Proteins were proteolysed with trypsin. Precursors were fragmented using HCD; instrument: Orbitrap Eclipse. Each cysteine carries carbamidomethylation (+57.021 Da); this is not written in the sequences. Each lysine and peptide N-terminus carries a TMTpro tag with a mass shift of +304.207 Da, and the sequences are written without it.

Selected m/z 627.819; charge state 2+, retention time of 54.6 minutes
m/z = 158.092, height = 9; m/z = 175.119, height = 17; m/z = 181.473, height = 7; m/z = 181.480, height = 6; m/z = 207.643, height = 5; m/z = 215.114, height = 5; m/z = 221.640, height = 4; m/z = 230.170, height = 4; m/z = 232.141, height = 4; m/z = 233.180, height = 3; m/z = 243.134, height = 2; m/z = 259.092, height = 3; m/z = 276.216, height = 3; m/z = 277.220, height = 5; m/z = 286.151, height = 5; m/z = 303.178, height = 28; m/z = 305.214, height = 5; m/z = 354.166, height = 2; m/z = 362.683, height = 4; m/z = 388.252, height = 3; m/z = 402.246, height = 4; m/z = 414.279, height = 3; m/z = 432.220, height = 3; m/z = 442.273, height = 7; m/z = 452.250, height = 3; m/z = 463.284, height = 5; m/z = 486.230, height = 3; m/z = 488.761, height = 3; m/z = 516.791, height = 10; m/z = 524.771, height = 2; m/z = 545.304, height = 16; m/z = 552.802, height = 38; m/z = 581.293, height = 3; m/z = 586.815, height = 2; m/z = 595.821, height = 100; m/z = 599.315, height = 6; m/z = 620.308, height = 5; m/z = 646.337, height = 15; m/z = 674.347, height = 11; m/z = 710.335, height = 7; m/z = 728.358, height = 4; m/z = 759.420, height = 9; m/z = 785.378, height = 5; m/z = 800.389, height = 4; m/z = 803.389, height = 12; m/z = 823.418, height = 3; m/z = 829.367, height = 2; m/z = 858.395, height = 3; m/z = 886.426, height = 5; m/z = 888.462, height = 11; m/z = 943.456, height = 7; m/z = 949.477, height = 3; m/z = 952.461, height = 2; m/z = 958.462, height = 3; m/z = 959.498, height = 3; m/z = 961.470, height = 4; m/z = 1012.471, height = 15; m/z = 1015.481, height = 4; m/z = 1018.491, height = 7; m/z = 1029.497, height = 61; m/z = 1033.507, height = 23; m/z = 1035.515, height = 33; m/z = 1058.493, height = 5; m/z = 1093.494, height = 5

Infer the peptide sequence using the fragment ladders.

The neutral mass calculated from the precursor m/z 627.819 and charge 2+ is 1253.623 Da.

y series (read from the C-terminus; start 19.018, water plus a proton):
y1 175.119: +156.101 = R
y2 232.141: +57.022 = G
y3 303.178: +71.037 = A
y4 432.220: +129.042 = E
y5 545.304: +113.084 = L/I
y6 674.347: +129.043 = E
y7 803.389: +129.042 = E
Taking the last y ion from MH+ leaves 451.24 = M(+15.99) with the terminal +304.21

The b ladder begins at 1.007 (a proton) and is read from the N-terminus:
b1 452.250: +451.243 = M(+15.99) with the terminal +304.21
b2 581.293: +129.043 = E
b3 710.335: +129.042 = E
b4 823.418: +113.083 = L/I
b5 952.461: +129.043 = E
MH+ - H2O - last b ion: 284.16 = possibly Q + R (order not shown)

The spectrum is assigned to M[+15.9949]EELEAGR, calculated mass 1253.625 Da. Caveat: nothing in these steps tells L from I.

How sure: confident, 99%
Peak identities: y_1-17 158.092, y_1 175.119, y_2-17 215.114, y_2 232.141, y_3-17 286.151, y_3 303.178, whole tag 305.214, y_4 432.220, b_1 452.250, y_5 545.304, b_2 581.293, precursor-64^2 595.821, b_3-64 646.337, y_6 674.347, b_3 710.335, b_4-64 759.420, y_7-18 785.378, y_7 803.389, b_4 823.418, b_5-64 888.462, b_5 952.461, b_6-64 959.498